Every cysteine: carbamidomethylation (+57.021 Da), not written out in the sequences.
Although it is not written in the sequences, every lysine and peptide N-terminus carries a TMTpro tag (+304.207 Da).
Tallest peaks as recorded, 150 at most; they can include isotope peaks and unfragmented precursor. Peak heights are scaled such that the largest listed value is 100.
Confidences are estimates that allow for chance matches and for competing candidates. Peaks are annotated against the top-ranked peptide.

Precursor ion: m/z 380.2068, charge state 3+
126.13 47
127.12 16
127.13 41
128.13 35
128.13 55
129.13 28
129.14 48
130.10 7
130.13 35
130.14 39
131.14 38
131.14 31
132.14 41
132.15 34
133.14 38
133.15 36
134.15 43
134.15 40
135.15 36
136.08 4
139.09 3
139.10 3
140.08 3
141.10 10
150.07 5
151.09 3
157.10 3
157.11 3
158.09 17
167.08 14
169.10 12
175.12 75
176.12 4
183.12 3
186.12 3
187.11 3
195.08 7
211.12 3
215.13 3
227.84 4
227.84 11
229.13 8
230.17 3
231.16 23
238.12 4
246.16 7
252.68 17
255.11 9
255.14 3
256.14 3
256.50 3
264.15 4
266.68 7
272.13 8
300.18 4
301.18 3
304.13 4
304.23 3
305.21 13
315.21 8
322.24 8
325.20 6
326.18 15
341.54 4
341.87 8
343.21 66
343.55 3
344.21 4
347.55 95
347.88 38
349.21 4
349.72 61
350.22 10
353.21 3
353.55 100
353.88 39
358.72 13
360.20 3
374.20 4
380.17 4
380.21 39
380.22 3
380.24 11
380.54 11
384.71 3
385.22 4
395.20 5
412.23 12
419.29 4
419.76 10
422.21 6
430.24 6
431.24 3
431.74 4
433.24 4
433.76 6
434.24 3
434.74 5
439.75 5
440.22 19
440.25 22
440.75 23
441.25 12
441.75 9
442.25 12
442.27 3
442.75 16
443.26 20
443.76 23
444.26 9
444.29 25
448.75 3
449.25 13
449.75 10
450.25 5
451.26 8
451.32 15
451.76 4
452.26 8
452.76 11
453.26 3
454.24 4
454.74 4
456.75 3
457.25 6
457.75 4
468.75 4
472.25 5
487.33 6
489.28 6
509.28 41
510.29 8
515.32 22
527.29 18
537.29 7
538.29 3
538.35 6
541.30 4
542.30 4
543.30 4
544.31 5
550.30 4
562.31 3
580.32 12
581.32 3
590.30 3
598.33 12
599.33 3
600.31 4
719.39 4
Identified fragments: reporter ion = 126.13 | reporter ion = 127.12 | reporter ion = 127.13 | reporter ion = 128.13 | reporter ion = 128.13 | reporter ion = 129.13 | reporter ion = 129.14 | reporter ion = 130.13 | reporter ion = 130.14 | reporter ion = 131.14 | reporter ion = 131.14 | reporter ion = 132.14 | reporter ion = 132.15 | reporter ion = 133.14 | reporter ion = 133.15 | reporter ion = 134.15 | reporter ion = 134.15 | reporter ion = 135.15 | y1-H2O = 157.11 | y1-NH3 = 158.09 | y1 = 175.12 | y1 13C = 176.12 | y2-NH3 = 229.13 | y2 = 246.16 | y5-H3PO4²⁺ = 255.14 | b2²⁺ = 266.68 | y5²⁺ = 304.13 | cleaved tag = 305.21 | b3²⁺ = 315.21 | y3-H2O = 325.20 | y3-NH3 = 326.18 | y3 = 343.21 | y3 13C = 344.21 | parent-H3PO4³⁺ = 347.55 | parent-H3PO4³⁺ 13C = 347.88 | b4-H3PO4²⁺ = 349.72 | b4-H3PO4²⁺ 13C = 350.22 | parent-H2O³⁺ = 374.20 | parent³⁺ = 380.21 | parent³⁺ 13C = 380.54 | y4-H3PO4 = 412.23 | b6-H3PO4²⁺ = 433.76 | y5-H3PO4 = 509.28 | y5-H3PO4 13C = 510.29 | b2-NH3 = 515.32
Rank 1: ARPS[Phospho]PAR (prob. 95%)
Elemental formula: C39[13C]7H81N14[15N]2O15P
Theoretical neutral mass: 1137.5980 Da
Precursor error: +0.5 ppm
Cleavages seen: 5 of 6
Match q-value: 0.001
Protein match: Glutamate receptor ionotropic, kainate 4 (GRIK4, Q16099)
Observed mass: 1137.599 Da
Stretches of unproven order: A1-R2

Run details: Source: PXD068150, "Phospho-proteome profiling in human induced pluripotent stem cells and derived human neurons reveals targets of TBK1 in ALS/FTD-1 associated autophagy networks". The biological material was derived from Homo sapiens. The digest was prepared with trypsin. Fragmented by HCD.